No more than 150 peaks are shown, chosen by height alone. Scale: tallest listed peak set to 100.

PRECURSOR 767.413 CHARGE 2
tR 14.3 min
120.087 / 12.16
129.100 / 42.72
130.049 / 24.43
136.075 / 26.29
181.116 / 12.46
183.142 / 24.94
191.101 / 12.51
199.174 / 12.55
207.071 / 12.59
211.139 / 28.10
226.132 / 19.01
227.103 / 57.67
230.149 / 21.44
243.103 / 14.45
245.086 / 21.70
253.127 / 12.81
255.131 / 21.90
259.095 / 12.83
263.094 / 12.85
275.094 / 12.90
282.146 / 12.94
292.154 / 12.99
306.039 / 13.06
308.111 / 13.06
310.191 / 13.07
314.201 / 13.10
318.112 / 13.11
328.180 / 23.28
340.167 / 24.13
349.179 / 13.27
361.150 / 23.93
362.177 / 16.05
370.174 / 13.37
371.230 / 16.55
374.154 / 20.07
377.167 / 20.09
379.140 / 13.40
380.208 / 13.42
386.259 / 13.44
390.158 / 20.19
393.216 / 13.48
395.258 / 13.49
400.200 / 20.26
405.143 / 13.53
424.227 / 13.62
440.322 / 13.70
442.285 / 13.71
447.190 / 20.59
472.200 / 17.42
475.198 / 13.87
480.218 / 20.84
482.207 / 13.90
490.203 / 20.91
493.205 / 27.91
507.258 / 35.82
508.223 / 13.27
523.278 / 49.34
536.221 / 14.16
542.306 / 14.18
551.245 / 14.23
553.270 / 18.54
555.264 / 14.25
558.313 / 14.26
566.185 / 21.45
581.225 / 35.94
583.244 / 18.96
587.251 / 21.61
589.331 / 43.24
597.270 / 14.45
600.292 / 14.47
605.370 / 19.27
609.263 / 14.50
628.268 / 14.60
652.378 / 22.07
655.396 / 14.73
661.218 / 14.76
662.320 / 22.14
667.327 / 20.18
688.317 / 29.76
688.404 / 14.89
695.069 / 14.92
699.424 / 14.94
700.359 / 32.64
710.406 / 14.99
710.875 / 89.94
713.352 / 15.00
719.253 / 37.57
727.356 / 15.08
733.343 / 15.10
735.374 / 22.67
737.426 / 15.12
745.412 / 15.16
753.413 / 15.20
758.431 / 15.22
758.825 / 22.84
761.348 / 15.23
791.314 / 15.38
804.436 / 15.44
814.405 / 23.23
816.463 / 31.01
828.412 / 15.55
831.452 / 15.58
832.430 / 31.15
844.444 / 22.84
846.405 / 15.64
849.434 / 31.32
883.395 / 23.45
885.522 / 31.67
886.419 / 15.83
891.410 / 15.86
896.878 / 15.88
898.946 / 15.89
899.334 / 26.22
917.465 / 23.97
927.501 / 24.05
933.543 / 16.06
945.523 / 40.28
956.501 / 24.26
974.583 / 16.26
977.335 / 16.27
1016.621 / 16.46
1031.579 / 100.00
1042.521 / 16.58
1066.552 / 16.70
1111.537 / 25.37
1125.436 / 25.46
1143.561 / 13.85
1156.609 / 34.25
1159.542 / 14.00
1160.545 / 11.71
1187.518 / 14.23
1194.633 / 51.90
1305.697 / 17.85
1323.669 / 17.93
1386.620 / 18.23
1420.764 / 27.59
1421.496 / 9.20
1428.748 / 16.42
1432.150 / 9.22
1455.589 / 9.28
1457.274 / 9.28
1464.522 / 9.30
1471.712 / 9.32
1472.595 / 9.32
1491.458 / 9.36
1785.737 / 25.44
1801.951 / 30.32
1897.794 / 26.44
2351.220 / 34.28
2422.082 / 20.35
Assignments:
  377.167 y3 +DDK
  589.331 y5 +VL
  688.404 y6 +V
  816.463 y7 +K
  974.583 y9 +GT
  1031.579 y10 +G
  1194.633 y11 +Y
  1323.669 y12 +E
  662.320 y12 2+
  1420.764 y13 +P
  710.875 y13 2+
  211.139 b2 +LP
  846.405 b8
  945.523 b9 +V
  129.100 y1-H2O
  1305.697 y12-H2O
  700.359 b7-H2O
  828.412 b8-H2O
  927.501 b9-H2O
  183.142 a2
  758.431 precursor-H2O 2+
  440.322 int. KVVL
  447.190 int. PEYG
  136.075 imm(Y)
Sequence: LPEYGGTKVVLDDK
Chance of being right: 0.99
Mods: none | Molecular formula: C69H112N16O23 | Monoisotopic mass: 1532.8086 Da | Share of listed intensity explained: 25% | Protein match: 10 kDa heat shock protein, mitochondrial (HSPE1, P61604) | Position in protein: 73-86 | Neutral mass: 1532.811 Da | Residues the ladder does not order: G6-T7, V10-L11, D12-K14

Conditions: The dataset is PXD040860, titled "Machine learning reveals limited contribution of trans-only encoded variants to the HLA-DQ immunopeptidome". The sample was prepared from Homo sapiens. Sample conditions: run type: fraction series; strain: IHW09031; material: HLA-homozygous B lymphoblastoid cells; medium: RPMI with 15% fetal bovine serum and sodium pyruvate; extract: HLA-DQ-bound peptides (SPVL3 antibody affinity eluate); fraction: RP-HPLC fraction 19. The workflow contained no protease digestion step. Measured on TripleTOF 5600.